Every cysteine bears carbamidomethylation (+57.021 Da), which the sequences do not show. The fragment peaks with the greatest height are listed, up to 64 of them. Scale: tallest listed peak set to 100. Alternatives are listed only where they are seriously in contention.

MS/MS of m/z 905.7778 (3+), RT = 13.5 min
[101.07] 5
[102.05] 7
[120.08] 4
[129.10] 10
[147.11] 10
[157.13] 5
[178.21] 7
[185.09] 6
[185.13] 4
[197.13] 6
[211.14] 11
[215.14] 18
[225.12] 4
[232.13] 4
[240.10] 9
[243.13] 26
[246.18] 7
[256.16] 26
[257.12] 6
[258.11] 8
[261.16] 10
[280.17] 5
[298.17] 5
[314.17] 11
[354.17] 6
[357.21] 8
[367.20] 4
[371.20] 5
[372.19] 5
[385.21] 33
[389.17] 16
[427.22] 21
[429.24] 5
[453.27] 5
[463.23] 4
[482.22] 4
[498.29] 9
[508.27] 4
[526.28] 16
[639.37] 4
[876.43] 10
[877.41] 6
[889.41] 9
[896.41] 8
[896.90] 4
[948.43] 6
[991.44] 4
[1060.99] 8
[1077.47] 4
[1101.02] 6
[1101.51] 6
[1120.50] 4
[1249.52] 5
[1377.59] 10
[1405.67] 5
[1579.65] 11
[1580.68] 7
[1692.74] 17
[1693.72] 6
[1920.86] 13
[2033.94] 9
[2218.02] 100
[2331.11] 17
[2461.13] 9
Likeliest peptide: AAIELPSLEVLSDQEEDREQCGVK, probability 99%
Mods: only the fixed ones; Chemical formula: C113H187N31O44S; Bonds covered: 15 of 23; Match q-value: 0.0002; Measured neutral mass: 2714.312 Da; Residues the ladder does not order: A1-I3, S12-D13, Q14-E15, E16-D17, R18-Q20, C21-G22
Ion assignments: 147.11 = y1; 246.18 = y2; 463.23 = y4; 876.43 = y7; 1120.50 = y9; 1377.59 = y11; 1579.65 = y13; 1692.74 = y14; 896.41 = y15^2; 1920.86 = y16; 2033.94 = y17; 1060.99 = y18^2; 2218.02 = y19; 2331.11 = y20; 256.16 = b3; 385.21 = b4; 498.29 = b5; 129.10 = y1-18; 367.20 = b4-18; 357.21 = a4; 157.13 = internal AI-28; 185.09 = internal PS; 185.13 = internal AI; 211.14 = internal LP; 215.14 = internal IE-28; 225.12 = internal IE-18; 240.10 = internal QE-18; 243.13 = internal IE; 258.11 = internal QE; 280.17 = internal LPS-18; 298.17 = internal LPS; 427.22 = internal ELPS; 526.28 = internal PSLEV; 101.07 = immonium Q; 102.05 = immonium E

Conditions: Digestion enzyme: trypsin. Data were collected on Orbitrap Fusion Lumos.